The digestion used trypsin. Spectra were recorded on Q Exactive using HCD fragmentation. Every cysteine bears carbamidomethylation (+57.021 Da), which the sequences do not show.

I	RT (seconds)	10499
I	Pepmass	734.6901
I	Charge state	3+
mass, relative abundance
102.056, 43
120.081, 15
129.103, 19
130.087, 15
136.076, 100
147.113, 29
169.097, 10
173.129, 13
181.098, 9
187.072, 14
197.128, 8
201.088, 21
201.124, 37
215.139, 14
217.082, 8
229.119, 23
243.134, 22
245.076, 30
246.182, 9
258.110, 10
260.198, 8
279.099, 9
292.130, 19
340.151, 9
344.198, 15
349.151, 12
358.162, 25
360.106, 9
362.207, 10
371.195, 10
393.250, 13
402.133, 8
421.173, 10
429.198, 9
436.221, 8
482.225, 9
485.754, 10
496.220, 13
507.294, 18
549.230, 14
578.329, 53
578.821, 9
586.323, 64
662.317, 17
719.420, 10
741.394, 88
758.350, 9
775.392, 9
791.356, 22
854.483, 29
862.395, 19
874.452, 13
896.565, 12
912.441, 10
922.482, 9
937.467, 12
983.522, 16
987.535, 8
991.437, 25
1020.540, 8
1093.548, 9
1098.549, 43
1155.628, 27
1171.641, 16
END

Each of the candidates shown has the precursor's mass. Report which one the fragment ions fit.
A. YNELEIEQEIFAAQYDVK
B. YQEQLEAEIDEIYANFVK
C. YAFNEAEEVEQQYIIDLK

Select B (YQEQLEAEIDEIYANFVK).

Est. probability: 99%
Fragment annotation: 102.056 immonium E, 120.081 immonium F, 129.103 y1-H2O, 130.087 y1-NH3, 136.076 immonium Y, 147.113 y1, 197.128 y3++, 201.088 int EA, 201.124 int ID-CO, 215.139 int LE-CO, 217.082 int DE-CO, 229.119 int ID, 243.134 int LE, 245.076 int DE, 246.182 y2, 258.110 int QE, 292.130 b2, 340.151 int EID-H2O, 349.151 int YAN, 358.162 int EID, 371.195 int EQL, 393.250 y3, 421.173 b3, 429.198 int AEID, 496.220 int YANF, 507.294 y4, 549.230 b4, 578.329 y5, 662.317 b5, 741.394 y6, 791.356 b6, 854.483 y7, 862.395 b7, 983.522 y8, 991.437 b8, 1098.549 y9